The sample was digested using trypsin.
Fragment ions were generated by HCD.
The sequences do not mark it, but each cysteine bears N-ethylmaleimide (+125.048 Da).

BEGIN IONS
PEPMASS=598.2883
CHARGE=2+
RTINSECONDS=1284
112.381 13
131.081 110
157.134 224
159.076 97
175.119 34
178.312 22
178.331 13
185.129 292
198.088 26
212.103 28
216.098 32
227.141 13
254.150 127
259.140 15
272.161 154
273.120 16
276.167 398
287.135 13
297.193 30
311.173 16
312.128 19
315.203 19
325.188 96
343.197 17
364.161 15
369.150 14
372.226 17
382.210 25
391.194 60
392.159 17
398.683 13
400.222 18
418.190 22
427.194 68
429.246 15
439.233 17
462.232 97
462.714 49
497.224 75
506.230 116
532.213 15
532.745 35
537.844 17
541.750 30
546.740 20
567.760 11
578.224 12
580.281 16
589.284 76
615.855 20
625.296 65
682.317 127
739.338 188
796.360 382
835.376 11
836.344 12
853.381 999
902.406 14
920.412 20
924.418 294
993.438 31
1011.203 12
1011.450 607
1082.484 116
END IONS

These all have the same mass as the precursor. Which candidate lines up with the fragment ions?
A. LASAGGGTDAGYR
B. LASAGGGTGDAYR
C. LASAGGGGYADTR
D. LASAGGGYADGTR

Selected: C, LASAGGGGYADTR.

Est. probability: 99%
Annotated peaks:
- y1, 175.119
- y2, 276.167
- y3, 391.194
- y4, 462.232
- y5, 625.296
- y6, 682.317
- y7, 739.338
- y8, 796.360
- y8 2+, 398.683
- y9, 853.381
- y9 2+, 427.194
- y10, 924.418
- y10 2+, 462.714
- y11, 1011.450
- y11 2+, 506.230
- y12, 1082.484
- y12 2+, 541.750
- b2, 185.129
- b3, 272.161
- b4, 343.197
- b5, 400.222
- b11, 920.412
- y2-NH3, 259.140
- y9-H2O, 835.376
- y9-H2O 2+, 418.190
- y11-H2O, 993.438
- y11-H2O 2+, 497.224
- y12-H2O 2+, 532.745
- b3-H2O, 254.150
- b4-H2O, 325.188
- b5-H2O, 382.210
- b6-H2O, 439.233
- b11-H2O, 902.406
- a2, 157.134
- a4, 315.203
- a5, 372.226
- parent-H2O 2+, 589.284
- int AS-CO, 131.081
- int AS, 159.076
- int SAG-H2O, 198.088
- int SAG, 216.098
- int SAGG, 273.120
- int ASAG, 287.135